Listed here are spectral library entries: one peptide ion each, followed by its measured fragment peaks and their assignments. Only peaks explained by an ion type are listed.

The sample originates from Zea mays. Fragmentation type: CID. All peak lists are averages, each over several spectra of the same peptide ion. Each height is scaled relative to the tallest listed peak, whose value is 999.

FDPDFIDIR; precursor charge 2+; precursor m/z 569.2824
{235.104, 110} (a_2)
{263.098, 91} (b_2)
{271.171, 24} (y_2-17)
{288.199, 467} (y_2)
{328.108, 46} (DPD internal)
{360.150, 114} (b_3)
{386.197, 20} (y_3-17)
{403.224, 147} (y_3)
{438.229, 499} (y_7^2)
{447.181, 21} (a_4)
{473.232, 32} (PDFI internal)
{475.175, 49} (b_4)
{491.206, 21} (DFID internal)
{495.741, 36} (y_8^2)
{516.307, 216} (y_4)
{560.266, 20} (precursor-18^2)
{622.242, 27} (b_5)
{663.375, 617} (y_5)
{760.389, 26} (y_6-18)
{761.377, 28} (y_6-17)
{778.401, 751} (y_6)
{858.427, 31} (y_7-17)
{875.454, 999} (y_7)
{990.477, 112} (y_8)
Confidence in the match: 99%